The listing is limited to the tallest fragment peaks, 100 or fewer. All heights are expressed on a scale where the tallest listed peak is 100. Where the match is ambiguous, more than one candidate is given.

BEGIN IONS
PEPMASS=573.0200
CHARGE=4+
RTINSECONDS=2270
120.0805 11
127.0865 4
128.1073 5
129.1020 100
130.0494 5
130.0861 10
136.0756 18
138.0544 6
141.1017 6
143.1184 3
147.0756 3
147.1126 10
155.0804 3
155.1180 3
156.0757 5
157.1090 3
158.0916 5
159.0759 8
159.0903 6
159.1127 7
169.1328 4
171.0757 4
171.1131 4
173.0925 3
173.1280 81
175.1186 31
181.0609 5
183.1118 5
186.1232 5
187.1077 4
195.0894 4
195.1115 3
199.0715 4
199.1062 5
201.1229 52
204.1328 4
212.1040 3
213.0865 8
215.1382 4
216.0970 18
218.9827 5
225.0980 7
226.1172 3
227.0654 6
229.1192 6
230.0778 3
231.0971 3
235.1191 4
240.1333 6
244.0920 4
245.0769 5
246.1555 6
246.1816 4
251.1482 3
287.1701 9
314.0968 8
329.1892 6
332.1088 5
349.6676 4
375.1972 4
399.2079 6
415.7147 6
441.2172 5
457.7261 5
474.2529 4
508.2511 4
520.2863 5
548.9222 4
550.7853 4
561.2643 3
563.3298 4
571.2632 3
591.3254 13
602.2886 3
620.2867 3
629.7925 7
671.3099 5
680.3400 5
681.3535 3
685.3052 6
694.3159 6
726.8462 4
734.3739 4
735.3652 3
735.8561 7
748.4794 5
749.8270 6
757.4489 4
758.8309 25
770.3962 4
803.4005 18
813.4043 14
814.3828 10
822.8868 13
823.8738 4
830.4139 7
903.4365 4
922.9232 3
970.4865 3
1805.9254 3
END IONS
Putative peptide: SLEDSLKEENETSTREHER
Confidence: confident, 99%
Molecular formula: C91H149N29O40; Error: -0.3 ppm; Matched intensity: 35%; Cleavages seen: 10 of 18; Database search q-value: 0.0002; Stretches of unproven order: S1-L2, E3-D4, S5-L6, N10-E11, S13-E16, H17-E18
Peak identities: y1-H2O (157.1090); y1-NH3 (158.0916); a2 (173.1280); y1 (175.1186); b2-H2O (183.1118); b2 (201.1229); int. EDS-H2O (314.0968); int. EDS (332.1088); y3 (441.2172); y7++ (457.7261); y8++ (508.2511); y13+++ (548.9222); y10++ (629.7925); y11-H2O++ (685.3052); y11++ (694.3159); y12-H2O++ (749.8270); y12++ (758.8309); y13-NH3++ (814.3828); y13++ (822.8868); y15++ (922.9232)

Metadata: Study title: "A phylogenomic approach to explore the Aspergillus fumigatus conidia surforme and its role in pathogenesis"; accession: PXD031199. Sample details: material: conidial surface peptides (trypsin shaving); medium: potato dextrose agar. Proteins were cut into peptides with trypsin. Measured on Q Exactive HF.